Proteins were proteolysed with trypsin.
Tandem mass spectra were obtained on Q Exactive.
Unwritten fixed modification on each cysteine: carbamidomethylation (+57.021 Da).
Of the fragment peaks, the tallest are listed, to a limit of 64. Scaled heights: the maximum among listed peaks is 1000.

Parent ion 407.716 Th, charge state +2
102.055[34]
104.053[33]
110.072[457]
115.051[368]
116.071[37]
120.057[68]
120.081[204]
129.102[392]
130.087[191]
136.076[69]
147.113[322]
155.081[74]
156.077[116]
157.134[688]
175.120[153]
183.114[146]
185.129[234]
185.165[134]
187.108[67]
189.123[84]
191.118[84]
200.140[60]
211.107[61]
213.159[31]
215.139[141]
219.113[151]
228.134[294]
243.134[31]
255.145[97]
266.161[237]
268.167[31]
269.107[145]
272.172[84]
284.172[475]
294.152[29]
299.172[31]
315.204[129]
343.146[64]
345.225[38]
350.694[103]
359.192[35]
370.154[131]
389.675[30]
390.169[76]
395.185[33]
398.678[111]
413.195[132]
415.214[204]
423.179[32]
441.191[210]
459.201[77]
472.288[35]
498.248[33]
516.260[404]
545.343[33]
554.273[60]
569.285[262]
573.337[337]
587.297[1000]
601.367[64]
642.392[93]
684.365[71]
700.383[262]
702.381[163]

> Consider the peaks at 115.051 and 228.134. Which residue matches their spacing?
For a gap of 113.083, the match is leucine or isoleucine (L/I), with residue mass 113.084.

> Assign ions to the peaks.
y1 +K 147.11; y2 +H 284.17; y3 +M 415.21; y4 +T 516.26; y5 +A 587.30; y5^2+ 294.15; y6 +L 700.38; y6^2+ 350.69; b1 +(+43.01)-A 115.05; b2 +L 228.13; b3 +A 299.17; y1-18 129.10; y1-17 130.09; y2-18 266.16; y4-18 498.25; y5-18 569.29; a2 200.14; int LA-28 157.13; int LA 185.13; int MH 269.11; int TMH 370.15; int ATMH 441.19; imm. M 104.05; imm. H 110.07

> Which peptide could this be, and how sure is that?
(+43.01)-ALATMHK (85%)

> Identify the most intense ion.
The ion observed at m/z 587.297 is y5. It represents the last 5 residues (ATMHK), charge 1+.

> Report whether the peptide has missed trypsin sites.
It has none.